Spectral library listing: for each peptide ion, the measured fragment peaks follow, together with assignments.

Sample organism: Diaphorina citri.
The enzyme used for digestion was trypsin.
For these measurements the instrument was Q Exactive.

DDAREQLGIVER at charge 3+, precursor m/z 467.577
101.071	106	imm Q
120.081	360	?
129.066	132	?
129.102	123	?
136.076	474	?
143.118	227	internal LG-CO
171.112	126	internal LG
175.119	720	y1
183.535	90	?
185.056	621	?
193.097	639	?
203.066	287	a2
204.134	112	?
211.119	109	?
211.719	90	?
221.094	120	b4-NH3++
229.118	110	internal VE
231.061	186	b2
269.123	118	?
287.136	145	y2-NH3
302.639	208	?
304.160	144	y2
374.213	148	?
382.689	100	?
403.230	797	y3
457.253	191	?
458.201	113	b4
483.603	97	?
485.248	186	internal AREQ
516.313	233	y4
569.258	247	?
573.336	999	y5
585.832	185	y10++
586.334	265	y10++ 13C
587.243	162	b5
604.275	176	?
686.418	234	y6
715.301	410	b6
774.078	107	?
885.392	150	?
Match confidence: 99%

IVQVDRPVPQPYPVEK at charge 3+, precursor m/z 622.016
129.102	197	y1-H2O
147.113	140	y1
169.133	215	internal PV-CO
185.164	999	a2
197.128	134	internal PV
213.159	288	b2
226.119	262	internal PQ
233.129	159	internal PY-CO
258.145	295	y2-H2O
261.123	109	internal PY
276.155	222	y2
326.172	196	internal PVE
460.751	110	?
472.277	812	y4
506.757	133	?
603.309	190	?
655.869	119	?
667.388	120	?
678.355	140	?
695.386	261	?
696.380	124	?
702.376	142	?
732.392	490	y6
762.417	175	y13++
762.914	270	y13++ 13C
773.417	220	?
792.434	148	?
794.448	124	?
817.938	258	y14-NH3++
826.443	267	y14++
826.942	566	?
875.974	133	y15++
879.540	134	a8
902.457	259	?
907.537	118	b8
920.495	231	?
957.507	180	y8
958.506	185	y8 13C
1019.550	114	?
1180.609	165	?
Match confidence: 99%